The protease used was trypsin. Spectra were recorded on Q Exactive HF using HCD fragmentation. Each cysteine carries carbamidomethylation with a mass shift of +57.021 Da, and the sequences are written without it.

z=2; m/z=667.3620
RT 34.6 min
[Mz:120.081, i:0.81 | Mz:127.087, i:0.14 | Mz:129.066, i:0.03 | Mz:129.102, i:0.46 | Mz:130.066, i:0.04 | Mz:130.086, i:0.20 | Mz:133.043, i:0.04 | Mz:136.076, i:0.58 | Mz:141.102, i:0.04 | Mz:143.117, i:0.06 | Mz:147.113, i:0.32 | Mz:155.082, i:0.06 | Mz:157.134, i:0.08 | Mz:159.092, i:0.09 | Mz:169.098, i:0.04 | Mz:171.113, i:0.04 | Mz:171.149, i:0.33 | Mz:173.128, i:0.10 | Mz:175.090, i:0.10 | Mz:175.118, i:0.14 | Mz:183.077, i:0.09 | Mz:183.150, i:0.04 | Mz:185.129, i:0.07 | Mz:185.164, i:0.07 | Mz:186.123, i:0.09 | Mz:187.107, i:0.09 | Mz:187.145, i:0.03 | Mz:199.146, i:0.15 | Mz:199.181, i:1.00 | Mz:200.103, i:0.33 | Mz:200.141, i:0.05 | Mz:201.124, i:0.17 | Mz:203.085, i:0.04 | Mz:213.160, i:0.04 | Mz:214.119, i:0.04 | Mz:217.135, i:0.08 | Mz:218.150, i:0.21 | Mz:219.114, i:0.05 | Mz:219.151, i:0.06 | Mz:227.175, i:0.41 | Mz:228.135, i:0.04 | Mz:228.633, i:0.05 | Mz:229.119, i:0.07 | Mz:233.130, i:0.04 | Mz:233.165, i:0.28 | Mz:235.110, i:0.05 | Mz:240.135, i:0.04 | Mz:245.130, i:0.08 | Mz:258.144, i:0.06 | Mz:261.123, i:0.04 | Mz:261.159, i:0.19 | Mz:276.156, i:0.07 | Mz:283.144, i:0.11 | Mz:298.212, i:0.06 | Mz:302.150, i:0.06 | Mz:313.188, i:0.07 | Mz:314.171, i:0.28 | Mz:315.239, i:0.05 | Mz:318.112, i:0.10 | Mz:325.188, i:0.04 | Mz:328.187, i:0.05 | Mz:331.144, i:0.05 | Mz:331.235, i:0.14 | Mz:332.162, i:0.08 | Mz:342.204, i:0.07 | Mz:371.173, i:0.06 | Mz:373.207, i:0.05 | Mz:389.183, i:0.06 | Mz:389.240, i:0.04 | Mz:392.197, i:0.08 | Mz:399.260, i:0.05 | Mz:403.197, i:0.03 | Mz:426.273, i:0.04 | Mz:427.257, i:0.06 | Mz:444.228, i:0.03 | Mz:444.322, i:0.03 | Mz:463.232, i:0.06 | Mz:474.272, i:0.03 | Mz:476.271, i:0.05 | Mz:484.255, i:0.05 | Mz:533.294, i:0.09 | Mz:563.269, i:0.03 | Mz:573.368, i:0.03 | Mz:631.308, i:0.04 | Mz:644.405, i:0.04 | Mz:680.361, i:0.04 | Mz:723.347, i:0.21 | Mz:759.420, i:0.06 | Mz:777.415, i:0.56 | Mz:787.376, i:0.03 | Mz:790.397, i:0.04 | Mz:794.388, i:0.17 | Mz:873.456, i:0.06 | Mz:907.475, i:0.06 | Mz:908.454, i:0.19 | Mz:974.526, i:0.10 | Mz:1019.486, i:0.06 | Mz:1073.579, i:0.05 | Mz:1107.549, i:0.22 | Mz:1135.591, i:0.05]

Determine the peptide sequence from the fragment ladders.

With a charge of 2+, the precursor at m/z 667.3620 amounts to 1332.709 Da as a neutral molecule.

y series, C-terminal residue first, counted from water plus a proton (19.018):
y1 147.113: +128.095 = K
y2 276.156: +129.043 = E
y3 389.240: +113.084 = L/I
y4 476.271: +87.031 = S
y5 533.294: +57.023 = G
y6 680.361: +147.067 = F
y7 777.415: +97.054 = P
y8 908.454: +131.039 = M
y10 1107.549: +199.095 = a gap consistent with A + Q
Step from the final y ion to the whole peptide (MH+): 226.17 = possibly L/I + L/I

We read the b series from the N-terminus, starting from a proton (1.007):
b2 227.175: +226.168 = possibly L/I + L/I
b3 298.212: +71.037 = A
b4 426.273: +128.061 = Q

These steps get as far as {226.168}AQMPFGSLEK, leaving the gaps open. L is written for L/I.

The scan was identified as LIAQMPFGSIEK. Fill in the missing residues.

- LI: calculated 226.168, observed 226.168
Total: 1332.711 Da calculated, 1332.709 Da from the precursor.

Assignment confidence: 99%
Marked peaks: 199.181 a2, 120.081 immonium F, 777.415 y7, 129.102 y1-H2O, 227.175 b2, 147.113 y1, 1107.549 y10, 130.086 y1-NH3, 908.454 y8, 533.294 y5, 276.156 y2, 313.188 internal IAQ, 1019.486 y9-NH3, 298.212 b3, 389.183 internal PFGS, 302.150 internal PFG, 258.144 y2-H2O, 331.144 internal AQM, 476.271 y4, 389.240 y3, 631.308 internal PFGSIE, 680.361 y6, 426.273 b4, 444.228 internal IAQM